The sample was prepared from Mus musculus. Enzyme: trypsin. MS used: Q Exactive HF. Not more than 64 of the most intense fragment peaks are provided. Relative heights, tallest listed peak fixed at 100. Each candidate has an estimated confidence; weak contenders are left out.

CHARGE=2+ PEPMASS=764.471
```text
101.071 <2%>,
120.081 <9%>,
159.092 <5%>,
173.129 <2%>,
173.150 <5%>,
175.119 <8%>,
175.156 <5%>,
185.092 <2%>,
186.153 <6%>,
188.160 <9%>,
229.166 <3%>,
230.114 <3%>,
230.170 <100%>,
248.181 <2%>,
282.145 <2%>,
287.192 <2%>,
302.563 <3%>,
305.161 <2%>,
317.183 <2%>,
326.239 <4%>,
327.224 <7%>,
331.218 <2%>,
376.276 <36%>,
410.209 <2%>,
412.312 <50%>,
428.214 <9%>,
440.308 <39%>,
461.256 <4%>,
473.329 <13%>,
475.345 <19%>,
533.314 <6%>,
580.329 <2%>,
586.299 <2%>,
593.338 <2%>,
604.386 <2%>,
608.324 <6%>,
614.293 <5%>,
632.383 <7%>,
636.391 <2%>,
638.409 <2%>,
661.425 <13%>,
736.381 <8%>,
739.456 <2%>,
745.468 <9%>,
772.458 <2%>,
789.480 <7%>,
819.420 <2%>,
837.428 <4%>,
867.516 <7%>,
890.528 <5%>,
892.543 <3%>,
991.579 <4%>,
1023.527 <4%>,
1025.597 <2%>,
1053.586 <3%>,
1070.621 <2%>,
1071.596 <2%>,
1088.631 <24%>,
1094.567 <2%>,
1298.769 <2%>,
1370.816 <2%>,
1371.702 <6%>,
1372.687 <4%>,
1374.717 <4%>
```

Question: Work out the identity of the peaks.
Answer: 101.071 -> Imm-Q, 159.092 -> Imm-W, 230.114 -> int(TQ), 230.170 -> tag ion, 327.224 -> b1+, 376.276 -> y1+, 412.312 -> a2+, 428.214 -> int(PTTQ), 440.308 -> b2+, 475.345 -> y2+, 614.293 -> int(PTTQW), 638.409 -> b4+, 661.425 -> y3+, 739.456 -> b5+, 772.458 -> y4-NH3+, 789.480 -> y4+, 867.516 -> b6+, 890.528 -> y5+, 991.579 -> y6+, 1025.597 -> a7+, 1053.586 -> b7+, 1070.621 -> y7-H2O+, 1071.596 -> y7-NH3+, 1088.631 -> y7+

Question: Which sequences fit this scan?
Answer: [TMT6plex]-PIPTTQWVK[TMT6plex]
Confidence: 90%
Other possibilities: [TMT6plex]-TTTVIFYPK[TMT6plex] - 5%
The fragments do not clearly separate these candidates.
Likely co-fragmented peptide: [TMT6plex]-GSSFQTVSALFR (2+, m/z 764.92): 175.119 -> y1+, 461.256 -> b3+, 593.338 -> y5+, 608.324 -> b4+, 736.381 -> b5+, 837.428 -> b6+, 1023.527 -> b8+, 1094.567 -> b9+